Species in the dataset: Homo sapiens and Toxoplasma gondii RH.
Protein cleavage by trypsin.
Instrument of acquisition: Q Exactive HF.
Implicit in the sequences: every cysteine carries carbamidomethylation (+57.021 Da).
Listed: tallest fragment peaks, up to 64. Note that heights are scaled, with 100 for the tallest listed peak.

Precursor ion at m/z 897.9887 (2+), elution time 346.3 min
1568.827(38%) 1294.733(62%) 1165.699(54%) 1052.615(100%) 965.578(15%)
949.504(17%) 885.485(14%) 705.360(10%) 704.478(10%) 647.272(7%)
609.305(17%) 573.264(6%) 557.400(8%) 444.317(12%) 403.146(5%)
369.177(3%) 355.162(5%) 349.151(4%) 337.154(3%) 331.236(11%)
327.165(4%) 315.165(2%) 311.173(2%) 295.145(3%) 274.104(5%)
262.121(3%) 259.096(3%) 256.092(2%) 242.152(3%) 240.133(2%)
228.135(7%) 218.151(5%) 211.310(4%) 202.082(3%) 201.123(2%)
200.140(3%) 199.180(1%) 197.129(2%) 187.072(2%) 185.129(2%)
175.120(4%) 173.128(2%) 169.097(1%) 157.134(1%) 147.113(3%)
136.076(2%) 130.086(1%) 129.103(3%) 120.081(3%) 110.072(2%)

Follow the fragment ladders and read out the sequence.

Precursor: m/z 897.9887; charge: 2+; neutral mass: 1793.963 Da.

y series, read from the C-terminus, starting from water plus a proton (19.018):
y1 147.113: +128.095 = K
y2 218.151: +71.038 = A
y3 331.236: +113.085 = L/I
y4 444.317: +113.081 = L/I
y5 557.400: +113.083 = L/I
y6 704.478: +147.078 = F
y8 965.578: +261.100 = a gap consistent with F + N
y9 1052.615: +87.037 = S
y10 1165.699: +113.084 = L/I
y11 1294.733: +129.034 = E
End of the y ladder to MH+: 500.24 = a stretch that the mass alone does not identify

From a start of one proton (1.007), the b ions read from the N-terminal end:
b2 228.135: +227.128 = a gap consistent with A + R, or L/I + N, or Q + V
b3 315.165: +87.030 = S

From b 315.165, y 1294.733 and the neutral mass: 186.08 = a gap consistent with W, or A + D, or E + G

So far the sequence reads [gap 227.128]S[gap 186.08]ELS[gap 261.100]FLLLAK, with masses in place of the unread parts. I and L are not distinguished.

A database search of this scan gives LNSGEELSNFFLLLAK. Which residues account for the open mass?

LN weighs 227.127, for the gap of 227.128.
GE weighs 186.064, for the gap of 186.08.
NF weighs 261.111, for the gap of 261.100.
Total: 1793.956 Da calculated, 1793.963 Da from the precursor.

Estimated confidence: near certain
Annotation: y_1 (147.113) | y_2 (218.151) | y_3 (331.236) | y_4 (444.317) | y_5 (557.400) | y_6 (704.478) | y_8 (965.578) | y_9 (1052.615) | y_10 (1165.699) | y_11 (1294.733) | b_2 (228.135) | b_3 (315.165) | y_1-H2O (129.103) | y_1-NH3 (130.086) | y_2-NH3 (201.123) | b_4-NH3 (355.162) | a_2 (200.140) | internal-LA-CO (157.134) | internal-LA (185.129) | internal-GE (187.072) | internal-NS (202.082) | internal-SGE-H2O (256.092) | internal-NF (262.121) | internal-SGE (274.104) | internal-FF (295.145) | internal-SNF (349.151) | internal-SGEE (403.146) | imm(F) (120.081)